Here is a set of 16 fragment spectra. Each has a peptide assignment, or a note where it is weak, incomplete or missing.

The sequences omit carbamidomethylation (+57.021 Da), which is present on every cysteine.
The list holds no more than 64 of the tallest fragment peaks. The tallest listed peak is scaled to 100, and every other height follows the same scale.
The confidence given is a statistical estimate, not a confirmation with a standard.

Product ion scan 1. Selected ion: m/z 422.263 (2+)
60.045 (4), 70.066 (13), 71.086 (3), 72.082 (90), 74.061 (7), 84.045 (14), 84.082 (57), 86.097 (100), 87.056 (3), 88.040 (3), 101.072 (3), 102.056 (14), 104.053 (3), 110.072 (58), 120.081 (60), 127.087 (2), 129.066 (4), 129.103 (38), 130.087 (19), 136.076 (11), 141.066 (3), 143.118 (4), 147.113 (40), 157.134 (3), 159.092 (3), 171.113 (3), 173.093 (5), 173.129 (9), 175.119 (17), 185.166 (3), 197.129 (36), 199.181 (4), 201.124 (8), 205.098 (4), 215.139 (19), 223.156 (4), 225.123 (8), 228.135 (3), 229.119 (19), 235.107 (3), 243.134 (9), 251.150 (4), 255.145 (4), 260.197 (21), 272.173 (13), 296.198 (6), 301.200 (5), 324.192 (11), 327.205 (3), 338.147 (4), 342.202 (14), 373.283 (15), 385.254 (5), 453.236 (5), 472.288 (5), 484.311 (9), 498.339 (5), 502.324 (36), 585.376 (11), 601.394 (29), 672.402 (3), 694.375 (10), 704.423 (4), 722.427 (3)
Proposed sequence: ELVELIK, probability 75%; anything else, probability 25%
Neutral mass: 842.511 Da
Marked peaks:
m/z 147.11: y1
m/z 260.20: y2
m/z 373.28: y3
m/z 502.32: y4
m/z 601.39: y5
m/z 301.20: y5++
m/z 243.13: b2
m/z 342.20: b3
m/z 129.10: y1-H2O
m/z 130.09: y1-NH3
m/z 484.31: y4-H2O
m/z 225.12: b2-H2O
m/z 324.19: b3-H2O
m/z 453.24: b4-H2O
m/z 102.06: a1
m/z 215.14: a2
m/z 201.12: internal-VE-CO
m/z 229.12: internal-VE
m/z 72.08: imm. V
m/z 84.05: imm. E-H2O
m/z 84.08: imm. K-NH3
m/z 86.10: imm. L/I

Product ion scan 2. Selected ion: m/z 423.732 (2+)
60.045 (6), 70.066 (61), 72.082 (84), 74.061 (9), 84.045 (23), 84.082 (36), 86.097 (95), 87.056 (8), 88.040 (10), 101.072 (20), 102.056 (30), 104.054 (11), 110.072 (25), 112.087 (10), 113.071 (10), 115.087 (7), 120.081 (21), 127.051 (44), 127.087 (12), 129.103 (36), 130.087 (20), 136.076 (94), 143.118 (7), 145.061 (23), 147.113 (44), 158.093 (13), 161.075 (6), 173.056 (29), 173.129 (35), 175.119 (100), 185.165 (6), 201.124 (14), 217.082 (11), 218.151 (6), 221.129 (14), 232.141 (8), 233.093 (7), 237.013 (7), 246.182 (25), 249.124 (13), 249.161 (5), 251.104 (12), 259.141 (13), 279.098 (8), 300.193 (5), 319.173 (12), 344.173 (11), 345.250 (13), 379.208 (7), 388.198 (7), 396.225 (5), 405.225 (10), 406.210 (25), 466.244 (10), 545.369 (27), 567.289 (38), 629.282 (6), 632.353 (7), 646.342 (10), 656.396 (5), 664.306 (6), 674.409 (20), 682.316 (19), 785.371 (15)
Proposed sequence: GDESLVVK, probability 80%; anything else, probability 20%
Neutral mass: 845.449 Da
Marked peaks:
m/z 147.11: y1
m/z 246.18: y2
m/z 345.25: y3
m/z 545.37: y5
m/z 674.41: y6
m/z 173.06: b2
m/z 129.10: y1-H2O
m/z 130.09: y1-NH3
m/z 656.40: y6-H2O
m/z 145.06: a2
m/z 300.19: internal-SLV
m/z 60.05: imm. S
m/z 72.08: imm. V
m/z 84.05: imm. E-H2O
m/z 84.08: imm. K-NH3
m/z 86.10: imm. L/I
m/z 88.04: imm. D
m/z 102.06: imm. E

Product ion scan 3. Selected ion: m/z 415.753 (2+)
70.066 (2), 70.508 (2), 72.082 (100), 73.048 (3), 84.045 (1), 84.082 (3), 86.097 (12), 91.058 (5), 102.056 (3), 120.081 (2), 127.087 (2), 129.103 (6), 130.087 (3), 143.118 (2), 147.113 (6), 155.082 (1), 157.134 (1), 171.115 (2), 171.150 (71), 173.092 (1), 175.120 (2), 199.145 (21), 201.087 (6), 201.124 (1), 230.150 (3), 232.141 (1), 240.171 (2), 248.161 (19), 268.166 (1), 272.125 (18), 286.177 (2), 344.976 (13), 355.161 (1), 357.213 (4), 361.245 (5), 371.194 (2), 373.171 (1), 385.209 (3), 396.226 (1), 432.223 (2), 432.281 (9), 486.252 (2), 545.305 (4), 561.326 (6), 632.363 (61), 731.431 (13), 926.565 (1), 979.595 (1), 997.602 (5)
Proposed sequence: VVAEAITK, probability 99%
Neutral mass: 829.491 Da
Marked peaks:
m/z 147.11: y1
m/z 248.16: y2
m/z 361.25: y3
m/z 432.28: y4
m/z 561.33: y5
m/z 632.36: y6
m/z 731.43: y7
m/z 199.15: b2
m/z 129.10: y1-H2O
m/z 130.09: y1-NH3
m/z 230.15: y2-H2O
m/z 357.21: y7-H2O++
m/z 171.15: a2
m/z 143.12: internal-VA-CO
m/z 171.12: internal-VA
m/z 173.09: internal-AE-CO
m/z 201.09: internal-AE
m/z 268.17: internal-AIT-H2O
m/z 272.13: internal-AEA
m/z 286.18: internal-AIT
m/z 371.19: internal-VAEA
m/z 385.21: internal-AEAI
m/z 72.08: imm. V
m/z 84.05: imm. E-H2O
m/z 84.08: imm. K-NH3
m/z 86.10: imm. L/I
m/z 102.06: imm. E

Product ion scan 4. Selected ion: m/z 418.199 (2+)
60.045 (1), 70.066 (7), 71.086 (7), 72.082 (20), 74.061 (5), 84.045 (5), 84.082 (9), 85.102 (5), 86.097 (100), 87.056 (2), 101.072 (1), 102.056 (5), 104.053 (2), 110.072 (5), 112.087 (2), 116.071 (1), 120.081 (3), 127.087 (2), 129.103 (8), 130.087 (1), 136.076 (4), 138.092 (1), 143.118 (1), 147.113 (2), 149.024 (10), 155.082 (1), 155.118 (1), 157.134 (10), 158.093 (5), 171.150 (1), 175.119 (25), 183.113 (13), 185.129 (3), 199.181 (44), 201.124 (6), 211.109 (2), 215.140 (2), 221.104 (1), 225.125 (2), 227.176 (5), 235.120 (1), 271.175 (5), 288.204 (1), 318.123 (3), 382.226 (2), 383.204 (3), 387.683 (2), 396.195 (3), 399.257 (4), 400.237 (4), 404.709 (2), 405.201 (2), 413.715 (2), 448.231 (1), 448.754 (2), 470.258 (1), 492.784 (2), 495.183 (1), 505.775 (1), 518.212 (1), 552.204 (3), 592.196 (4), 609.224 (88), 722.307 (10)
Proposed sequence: LIGGCCR, probability 85%; anything else, probability 15%
Neutral mass: 834.383 Da
Marked peaks:
m/z 175.12: y1
m/z 495.18: y3
m/z 552.20: y4
m/z 609.22: y5
m/z 722.31: y6
m/z 227.18: b2
m/z 158.09: y1-NH3
m/z 318.12: y2-NH3
m/z 592.20: y5-NH3
m/z 199.18: a2
m/z 86.10: imm. L/I
m/z 112.09: imm. R-NH3

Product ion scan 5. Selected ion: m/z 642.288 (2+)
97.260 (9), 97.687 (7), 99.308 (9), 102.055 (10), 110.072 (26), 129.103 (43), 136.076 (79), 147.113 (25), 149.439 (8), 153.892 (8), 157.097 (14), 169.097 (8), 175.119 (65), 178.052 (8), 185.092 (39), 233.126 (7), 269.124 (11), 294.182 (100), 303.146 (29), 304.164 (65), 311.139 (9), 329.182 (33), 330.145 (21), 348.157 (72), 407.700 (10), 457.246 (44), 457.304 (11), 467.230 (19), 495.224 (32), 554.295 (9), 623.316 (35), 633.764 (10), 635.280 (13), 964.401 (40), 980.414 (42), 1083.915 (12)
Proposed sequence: no reliable match
Neutral mass: 1282.561 Da

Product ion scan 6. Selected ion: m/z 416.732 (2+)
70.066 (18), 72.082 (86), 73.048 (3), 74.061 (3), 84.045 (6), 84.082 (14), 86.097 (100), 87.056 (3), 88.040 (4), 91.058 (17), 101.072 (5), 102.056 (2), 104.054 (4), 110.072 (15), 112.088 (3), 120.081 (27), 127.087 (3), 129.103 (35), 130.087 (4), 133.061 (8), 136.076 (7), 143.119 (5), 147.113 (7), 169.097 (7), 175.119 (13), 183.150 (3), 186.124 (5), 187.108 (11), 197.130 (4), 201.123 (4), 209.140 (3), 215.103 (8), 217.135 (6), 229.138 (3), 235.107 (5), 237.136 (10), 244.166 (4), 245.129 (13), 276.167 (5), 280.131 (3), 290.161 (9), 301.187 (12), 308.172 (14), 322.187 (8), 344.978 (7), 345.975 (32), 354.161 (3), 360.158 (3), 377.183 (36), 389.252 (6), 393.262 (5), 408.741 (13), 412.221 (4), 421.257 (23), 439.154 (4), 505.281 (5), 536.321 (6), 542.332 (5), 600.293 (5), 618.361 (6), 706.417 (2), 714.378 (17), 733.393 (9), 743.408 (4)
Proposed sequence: VDLKPFN, probability 90%
Neutral mass: 831.449 Da
Marked peaks:
m/z 133.06: y1
m/z 280.13: y2
m/z 377.18: y3
m/z 505.28: y4
m/z 618.36: y5
m/z 733.39: y6
m/z 215.10: b2
m/z 360.16: y3-NH3
m/z 187.11: a2
m/z 217.14: internal-PF-CO
m/z 245.13: internal-PF
m/z 70.07: imm. P
m/z 72.08: imm. V
m/z 84.08: imm. K-NH3
m/z 86.10: imm. L/I
m/z 87.06: imm. N
m/z 88.04: imm. D
m/z 120.08: imm. F

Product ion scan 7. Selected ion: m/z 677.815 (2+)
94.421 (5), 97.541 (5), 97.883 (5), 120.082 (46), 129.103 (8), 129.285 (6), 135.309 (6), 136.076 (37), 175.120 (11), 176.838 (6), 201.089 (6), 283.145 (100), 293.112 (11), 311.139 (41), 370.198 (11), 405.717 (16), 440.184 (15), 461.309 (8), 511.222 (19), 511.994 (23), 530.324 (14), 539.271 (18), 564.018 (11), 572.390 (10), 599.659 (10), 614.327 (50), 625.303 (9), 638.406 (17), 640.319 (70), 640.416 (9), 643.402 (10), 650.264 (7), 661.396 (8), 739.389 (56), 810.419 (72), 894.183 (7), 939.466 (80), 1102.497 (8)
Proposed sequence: none found
Neutral mass: 1353.615 Da

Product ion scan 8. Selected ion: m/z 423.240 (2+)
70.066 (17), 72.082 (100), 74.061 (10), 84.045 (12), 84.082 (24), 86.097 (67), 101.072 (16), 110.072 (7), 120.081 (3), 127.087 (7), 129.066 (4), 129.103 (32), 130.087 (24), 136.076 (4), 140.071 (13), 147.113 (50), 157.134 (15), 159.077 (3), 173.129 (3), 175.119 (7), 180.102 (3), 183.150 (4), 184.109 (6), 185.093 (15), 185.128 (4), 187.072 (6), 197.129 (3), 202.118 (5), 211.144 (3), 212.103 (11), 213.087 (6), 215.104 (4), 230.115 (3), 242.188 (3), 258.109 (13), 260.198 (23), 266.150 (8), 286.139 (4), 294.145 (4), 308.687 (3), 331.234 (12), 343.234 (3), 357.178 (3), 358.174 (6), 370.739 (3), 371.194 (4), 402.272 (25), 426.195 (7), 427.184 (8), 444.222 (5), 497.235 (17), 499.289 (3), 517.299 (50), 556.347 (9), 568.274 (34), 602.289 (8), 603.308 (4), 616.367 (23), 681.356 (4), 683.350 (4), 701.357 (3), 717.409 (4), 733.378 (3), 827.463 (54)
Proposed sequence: QTVDAALK, probability 99%
Neutral mass: 844.465 Da
Marked peaks:
m/z 147.11: y1
m/z 260.20: y2
m/z 331.23: y3
m/z 402.27: y4
m/z 517.30: y5
m/z 616.37: y6
m/z 308.69: y6++
m/z 717.41: y7
m/z 230.12: b2
m/z 129.10: y1-H2O
m/z 130.09: y1-NH3
m/z 242.19: y2-H2O
m/z 499.29: y5-H2O
m/z 212.10: b2-H2O
m/z 213.09: b2-NH3
m/z 426.20: b4-H2O
m/z 427.18: b4-NH3
m/z 497.24: b5-H2O
m/z 568.27: b6-H2O
m/z 681.36: b7-H2O
m/z 101.07: a1
m/z 202.12: a2
m/z 157.13: internal-AL-CO
m/z 159.08: internal-DA-CO
m/z 185.13: internal-AL
m/z 187.07: internal-DA
m/z 215.10: internal-VD
m/z 258.11: internal-DAA
m/z 286.14: internal-VDA
m/z 357.18: internal-VDAA
m/z 371.19: internal-DAAL
m/z 72.08: imm. V
m/z 74.06: imm. T
m/z 84.05: imm. Q-NH3
m/z 84.08: imm. K-NH3
m/z 86.10: imm. L/I

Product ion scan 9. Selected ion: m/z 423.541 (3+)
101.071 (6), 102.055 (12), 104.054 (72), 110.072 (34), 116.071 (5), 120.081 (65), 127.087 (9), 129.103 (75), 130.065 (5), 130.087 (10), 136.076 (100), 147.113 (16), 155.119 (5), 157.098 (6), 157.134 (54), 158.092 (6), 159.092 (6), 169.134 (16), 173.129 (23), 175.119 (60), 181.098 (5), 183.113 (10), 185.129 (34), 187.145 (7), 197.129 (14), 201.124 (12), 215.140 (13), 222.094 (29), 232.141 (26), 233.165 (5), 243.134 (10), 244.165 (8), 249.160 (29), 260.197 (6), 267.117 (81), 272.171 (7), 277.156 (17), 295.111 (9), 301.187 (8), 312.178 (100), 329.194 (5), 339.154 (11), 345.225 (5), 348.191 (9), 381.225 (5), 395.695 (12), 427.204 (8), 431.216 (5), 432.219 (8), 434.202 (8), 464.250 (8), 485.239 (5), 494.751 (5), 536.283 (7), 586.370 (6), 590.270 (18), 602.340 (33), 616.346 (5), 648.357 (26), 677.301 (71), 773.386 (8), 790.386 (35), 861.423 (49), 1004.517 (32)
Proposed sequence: not identified
Neutral mass: 1267.601 Da

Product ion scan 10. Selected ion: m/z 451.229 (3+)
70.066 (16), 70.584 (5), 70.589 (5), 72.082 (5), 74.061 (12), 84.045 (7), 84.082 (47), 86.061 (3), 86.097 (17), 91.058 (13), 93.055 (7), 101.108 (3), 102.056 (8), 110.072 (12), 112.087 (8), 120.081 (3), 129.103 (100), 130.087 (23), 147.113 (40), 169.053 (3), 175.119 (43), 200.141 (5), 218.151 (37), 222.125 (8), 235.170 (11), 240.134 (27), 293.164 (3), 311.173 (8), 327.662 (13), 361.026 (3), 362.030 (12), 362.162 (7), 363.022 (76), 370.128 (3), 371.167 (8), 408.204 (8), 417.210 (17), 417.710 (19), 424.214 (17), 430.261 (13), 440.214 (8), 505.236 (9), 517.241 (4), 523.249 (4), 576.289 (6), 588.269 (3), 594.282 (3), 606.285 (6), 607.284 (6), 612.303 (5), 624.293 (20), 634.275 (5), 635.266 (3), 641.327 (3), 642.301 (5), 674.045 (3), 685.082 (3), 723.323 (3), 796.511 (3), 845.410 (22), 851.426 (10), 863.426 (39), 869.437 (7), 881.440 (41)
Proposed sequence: no peptide assigned
Neutral mass: 1350.665 Da

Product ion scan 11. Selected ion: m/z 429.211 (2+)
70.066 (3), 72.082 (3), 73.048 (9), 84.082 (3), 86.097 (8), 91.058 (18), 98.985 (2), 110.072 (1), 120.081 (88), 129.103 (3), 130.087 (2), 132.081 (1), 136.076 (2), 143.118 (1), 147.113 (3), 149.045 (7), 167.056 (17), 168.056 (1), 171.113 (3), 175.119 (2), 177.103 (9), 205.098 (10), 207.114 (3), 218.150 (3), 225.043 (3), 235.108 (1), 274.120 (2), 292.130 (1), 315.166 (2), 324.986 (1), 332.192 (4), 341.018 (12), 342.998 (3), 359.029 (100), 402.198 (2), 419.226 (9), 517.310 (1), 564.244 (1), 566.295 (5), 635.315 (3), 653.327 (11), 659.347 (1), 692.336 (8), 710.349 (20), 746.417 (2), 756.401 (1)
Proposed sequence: FGSFSNAK, probability 99%
Neutral mass: 856.407 Da
Marked peaks:
m/z 147.11: y1
m/z 218.15: y2
m/z 332.19: y3
m/z 419.23: y4
m/z 566.30: y5
m/z 653.33: y6
m/z 710.35: y7
m/z 205.10: b2
m/z 292.13: b3
m/z 129.10: y1-H2O
m/z 130.09: y1-NH3
m/z 315.17: y3-NH3
m/z 402.20: y4-NH3
m/z 635.32: y6-H2O
m/z 692.34: y7-H2O
m/z 274.12: b3-H2O
m/z 177.10: a2
m/z 207.11: internal-SF-CO
m/z 235.11: internal-SF
m/z 84.08: imm. K-NH3
m/z 120.08: imm. F

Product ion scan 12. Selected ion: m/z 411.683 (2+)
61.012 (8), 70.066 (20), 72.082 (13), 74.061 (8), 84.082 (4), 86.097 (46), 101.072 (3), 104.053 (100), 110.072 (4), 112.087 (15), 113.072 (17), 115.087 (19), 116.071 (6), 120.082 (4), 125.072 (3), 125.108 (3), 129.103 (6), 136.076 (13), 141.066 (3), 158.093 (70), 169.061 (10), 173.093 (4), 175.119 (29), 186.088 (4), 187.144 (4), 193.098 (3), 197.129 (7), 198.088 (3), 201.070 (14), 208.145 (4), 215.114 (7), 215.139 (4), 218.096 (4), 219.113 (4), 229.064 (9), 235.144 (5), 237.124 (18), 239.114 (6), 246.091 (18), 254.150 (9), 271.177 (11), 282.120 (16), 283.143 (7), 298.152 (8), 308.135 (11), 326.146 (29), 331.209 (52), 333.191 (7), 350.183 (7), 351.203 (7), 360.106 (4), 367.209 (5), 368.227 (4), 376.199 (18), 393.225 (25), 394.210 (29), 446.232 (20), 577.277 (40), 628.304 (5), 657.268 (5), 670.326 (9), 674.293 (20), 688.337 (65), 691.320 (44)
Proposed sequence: MNMDGVR, probability 90%
Neutral mass: 821.351 Da
Marked peaks:
m/z 175.12: y1
m/z 331.21: y3
m/z 446.23: y4
m/z 577.28: y5
m/z 691.32: y6
m/z 246.09: b2
m/z 158.09: y1-NH3
m/z 674.29: y6-NH3
m/z 229.06: b2-NH3
m/z 360.11: b3-NH3
m/z 218.10: a2
m/z 72.08: imm. V
m/z 104.05: imm. M
m/z 112.09: imm. R-NH3

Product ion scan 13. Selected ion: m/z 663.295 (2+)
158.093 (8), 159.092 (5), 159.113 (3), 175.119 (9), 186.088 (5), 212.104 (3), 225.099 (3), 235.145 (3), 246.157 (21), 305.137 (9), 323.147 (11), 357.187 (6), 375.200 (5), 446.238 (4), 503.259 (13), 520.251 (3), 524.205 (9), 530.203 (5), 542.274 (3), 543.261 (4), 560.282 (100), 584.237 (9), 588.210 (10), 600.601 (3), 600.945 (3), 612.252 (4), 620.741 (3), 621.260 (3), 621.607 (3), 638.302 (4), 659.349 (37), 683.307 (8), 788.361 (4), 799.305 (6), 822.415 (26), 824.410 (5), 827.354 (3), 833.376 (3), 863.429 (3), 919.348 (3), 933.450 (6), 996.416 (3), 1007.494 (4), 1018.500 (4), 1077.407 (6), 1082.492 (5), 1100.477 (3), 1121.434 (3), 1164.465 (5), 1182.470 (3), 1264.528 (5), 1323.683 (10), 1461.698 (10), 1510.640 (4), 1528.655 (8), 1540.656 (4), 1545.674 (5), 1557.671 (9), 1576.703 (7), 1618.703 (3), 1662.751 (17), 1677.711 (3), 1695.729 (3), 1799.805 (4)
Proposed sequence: CVMMMLNEAAR, probability 25%; anything else, probability 75%
Neutral mass: 1324.575 Da
Marked peaks:
m/z 175.12: y1
m/z 246.16: y2
m/z 446.24: y4
m/z 560.28: y5
m/z 158.09: y1-NH3
m/z 542.27: y5-H2O
m/z 543.26: y5-NH3

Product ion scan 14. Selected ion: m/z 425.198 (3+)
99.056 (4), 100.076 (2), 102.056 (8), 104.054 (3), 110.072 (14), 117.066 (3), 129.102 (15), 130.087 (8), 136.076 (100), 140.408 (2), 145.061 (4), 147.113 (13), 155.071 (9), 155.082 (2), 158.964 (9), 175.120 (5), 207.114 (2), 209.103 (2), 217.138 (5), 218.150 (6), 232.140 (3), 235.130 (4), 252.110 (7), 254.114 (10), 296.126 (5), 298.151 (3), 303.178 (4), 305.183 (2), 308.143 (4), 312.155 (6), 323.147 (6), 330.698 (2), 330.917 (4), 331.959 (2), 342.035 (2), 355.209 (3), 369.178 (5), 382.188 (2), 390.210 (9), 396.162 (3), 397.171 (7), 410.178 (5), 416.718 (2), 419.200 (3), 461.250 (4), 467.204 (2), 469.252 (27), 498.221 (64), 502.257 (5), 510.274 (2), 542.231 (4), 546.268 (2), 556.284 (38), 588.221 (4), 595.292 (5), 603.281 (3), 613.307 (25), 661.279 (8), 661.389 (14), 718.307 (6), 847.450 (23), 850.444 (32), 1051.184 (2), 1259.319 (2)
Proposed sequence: unidentified
Neutral mass: 1272.572 Da

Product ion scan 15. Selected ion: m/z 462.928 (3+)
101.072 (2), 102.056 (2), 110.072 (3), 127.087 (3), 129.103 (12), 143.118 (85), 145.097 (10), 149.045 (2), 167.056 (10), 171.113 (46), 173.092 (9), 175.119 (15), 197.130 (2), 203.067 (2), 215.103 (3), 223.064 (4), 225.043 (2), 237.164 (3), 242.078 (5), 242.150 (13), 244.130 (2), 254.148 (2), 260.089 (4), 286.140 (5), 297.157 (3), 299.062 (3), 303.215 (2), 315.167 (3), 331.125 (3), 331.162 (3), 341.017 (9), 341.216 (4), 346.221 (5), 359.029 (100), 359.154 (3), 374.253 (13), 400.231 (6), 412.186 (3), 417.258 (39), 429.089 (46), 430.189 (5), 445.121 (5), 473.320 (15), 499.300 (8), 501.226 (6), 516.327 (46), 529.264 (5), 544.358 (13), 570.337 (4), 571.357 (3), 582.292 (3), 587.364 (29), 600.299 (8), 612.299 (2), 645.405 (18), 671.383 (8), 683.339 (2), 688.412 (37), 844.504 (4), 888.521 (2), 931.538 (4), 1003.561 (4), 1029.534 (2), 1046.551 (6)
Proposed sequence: unassigned
Neutral mass: 1385.762 Da

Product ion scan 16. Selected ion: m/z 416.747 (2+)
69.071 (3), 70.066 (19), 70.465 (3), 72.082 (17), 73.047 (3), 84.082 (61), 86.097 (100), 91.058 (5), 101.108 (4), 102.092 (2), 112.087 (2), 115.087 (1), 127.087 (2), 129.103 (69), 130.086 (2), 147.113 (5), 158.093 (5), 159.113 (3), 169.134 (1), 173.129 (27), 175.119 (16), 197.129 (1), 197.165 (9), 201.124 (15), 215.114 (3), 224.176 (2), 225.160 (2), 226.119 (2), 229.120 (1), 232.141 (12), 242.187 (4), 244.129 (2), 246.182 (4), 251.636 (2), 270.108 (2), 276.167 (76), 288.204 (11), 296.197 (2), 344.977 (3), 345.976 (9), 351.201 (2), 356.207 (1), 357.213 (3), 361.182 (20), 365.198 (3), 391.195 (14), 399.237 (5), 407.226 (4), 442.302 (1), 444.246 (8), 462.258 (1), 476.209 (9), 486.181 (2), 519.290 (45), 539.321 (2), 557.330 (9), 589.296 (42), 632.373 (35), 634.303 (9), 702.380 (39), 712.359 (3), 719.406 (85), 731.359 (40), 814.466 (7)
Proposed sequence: ISIKDTR, probability 95%
Neutral mass: 831.479 Da
Marked peaks:
m/z 175.12: y1
m/z 276.17: y2
m/z 391.20: y3
m/z 519.29: y4
m/z 632.37: y5
m/z 719.41: y6
m/z 201.12: b2
m/z 442.30: b4
m/z 557.33: b5
m/z 158.09: y1-NH3
m/z 251.64: y4-NH3++
m/z 702.38: y6-NH3
m/z 351.20: y6-H2O++
m/z 296.20: b3-H2O
m/z 539.32: b5-H2O
m/z 173.13: a2
m/z 242.19: internal-IK
m/z 244.13: internal-KD
m/z 357.21: internal-IKD
m/z 444.25: internal-SIKD
m/z 84.08: imm. K-NH3
m/z 86.10: imm. L/I
m/z 101.11: imm. K
m/z 112.09: imm. R-NH3

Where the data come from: Derived from Enterobacter cloacae. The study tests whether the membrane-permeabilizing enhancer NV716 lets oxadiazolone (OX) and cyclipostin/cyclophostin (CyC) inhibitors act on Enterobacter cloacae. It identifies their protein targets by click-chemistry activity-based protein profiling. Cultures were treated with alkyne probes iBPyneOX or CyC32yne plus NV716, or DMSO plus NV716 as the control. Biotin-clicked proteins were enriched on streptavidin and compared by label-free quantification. Digestion: trypsin. Instrument = Q Exactive Plus. The software merged each recognised isotope cluster into one peak at charge 1.